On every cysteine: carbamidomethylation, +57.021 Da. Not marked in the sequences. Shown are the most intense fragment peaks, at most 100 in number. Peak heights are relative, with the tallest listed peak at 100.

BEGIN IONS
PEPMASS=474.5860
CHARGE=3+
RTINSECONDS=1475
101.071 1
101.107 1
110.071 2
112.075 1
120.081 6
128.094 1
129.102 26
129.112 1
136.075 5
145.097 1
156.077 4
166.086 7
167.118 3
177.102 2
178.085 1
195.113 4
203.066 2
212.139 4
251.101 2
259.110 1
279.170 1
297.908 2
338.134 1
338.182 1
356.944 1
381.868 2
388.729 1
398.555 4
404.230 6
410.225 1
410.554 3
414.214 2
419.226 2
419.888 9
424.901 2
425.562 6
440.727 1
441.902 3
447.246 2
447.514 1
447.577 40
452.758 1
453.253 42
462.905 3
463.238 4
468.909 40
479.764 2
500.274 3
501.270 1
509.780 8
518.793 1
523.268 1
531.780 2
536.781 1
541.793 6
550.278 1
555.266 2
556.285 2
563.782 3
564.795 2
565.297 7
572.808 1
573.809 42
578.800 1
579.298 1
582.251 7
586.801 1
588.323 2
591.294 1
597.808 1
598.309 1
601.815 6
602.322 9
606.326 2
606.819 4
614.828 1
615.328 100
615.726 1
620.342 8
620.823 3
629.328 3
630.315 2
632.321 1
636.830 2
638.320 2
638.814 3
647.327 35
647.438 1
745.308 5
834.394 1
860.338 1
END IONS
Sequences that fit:
  KM[Oxidation]QNQRGGRALF (confidence 0.99)
Modifications: oxidation on M2
Chemical formula: C59H100N22O17S
Calculated mass: 1420.7358 Da
Precursor mass error: +0.3 ppm
Backbone bonds with an ion: 7 of 11
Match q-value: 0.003
Protein: Ferritin light chain (FTL, P02792)
Organism: Homo sapiens
Measured neutral mass: 1420.736 Da
Peaks accounted for: 101.071 immonium Q, 101.107 a1, 120.081 immonium F, 129.112 immonium R, 166.086 y1, 212.139 b2-CH4SO, 259.110 b2-NH3, 279.170 y2, 388.729 y7++, 452.758 y8++, 453.253 prec-CH4SO+++, 468.909 prec-NH3+++, 501.270 y9-NH3++, 509.780 y9++, 563.782 b10-NH3++, 565.297 y10-NH3++, 573.809 y10++, 615.328 y11-CH4SO++, 638.814 y11-NH3++, 647.327 y11++

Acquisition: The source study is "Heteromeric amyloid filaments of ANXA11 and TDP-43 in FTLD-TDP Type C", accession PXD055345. The sample was taken from Homo sapiens. The proteins underwent chymotrypsin digestion. These are HCD spectra acquired on Q Exactive Plus.